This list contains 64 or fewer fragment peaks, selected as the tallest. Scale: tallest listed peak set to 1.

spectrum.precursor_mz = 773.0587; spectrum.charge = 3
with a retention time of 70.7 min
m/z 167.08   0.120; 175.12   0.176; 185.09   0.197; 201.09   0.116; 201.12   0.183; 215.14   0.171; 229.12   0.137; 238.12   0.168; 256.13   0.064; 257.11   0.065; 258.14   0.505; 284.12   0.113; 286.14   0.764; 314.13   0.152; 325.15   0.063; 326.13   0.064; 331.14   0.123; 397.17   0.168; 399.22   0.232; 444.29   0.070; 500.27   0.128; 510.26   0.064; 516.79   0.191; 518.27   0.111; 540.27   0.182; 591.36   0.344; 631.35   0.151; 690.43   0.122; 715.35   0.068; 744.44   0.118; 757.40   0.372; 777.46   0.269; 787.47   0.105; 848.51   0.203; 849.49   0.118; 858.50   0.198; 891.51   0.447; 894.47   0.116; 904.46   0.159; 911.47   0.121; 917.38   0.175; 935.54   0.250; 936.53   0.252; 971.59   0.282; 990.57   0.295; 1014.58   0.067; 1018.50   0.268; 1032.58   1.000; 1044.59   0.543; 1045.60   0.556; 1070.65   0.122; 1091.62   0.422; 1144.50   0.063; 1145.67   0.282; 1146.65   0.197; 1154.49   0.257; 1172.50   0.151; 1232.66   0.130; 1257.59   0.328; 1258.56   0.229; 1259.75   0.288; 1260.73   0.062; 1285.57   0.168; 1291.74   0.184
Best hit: GGFSFGNVEPASLPSASVFVLGR + a sodium ion in place of a proton (+21.982 Da) (site open) 0.90
From protein: Nuclear pore complex protein Nup153 (NUP153, P49790) | Residues: 1080-1102 | Taxon: Homo sapiens | Neutral mass: 2316.154 Da
Matched peaks: 175.12 y1, 238.12 int PAS-H2O, 256.13 int PAS, 258.14 int ASV, 331.14 b4-H2O, 444.29 y4, 516.79 y10^2+, 591.36 y5, 690.43 y6, 777.46 y7, 848.51 y8, 911.47 y18^2+, 917.38 b9, 935.54 y9, 1014.58 y10-H2O, 1032.58 y10, 1144.50 a12, 1145.67 y11, 1154.49 b12-H2O, 1172.50 b12, 1257.59 a13, 1285.57 b13

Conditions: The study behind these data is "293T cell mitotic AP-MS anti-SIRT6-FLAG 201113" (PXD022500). The biological source of the sample is Homo sapiens. Experimental condition: strain: HEK293T; material: cells; treatment: paclitaxel (mitotic arrest); time: mitosis; medium: DMEM with 10% fetal bovine serum; extract: anti-FLAG immunoprecipitation, in-gel digest. enzyme=trypsin. Measured on Q Exactive HF (HCD).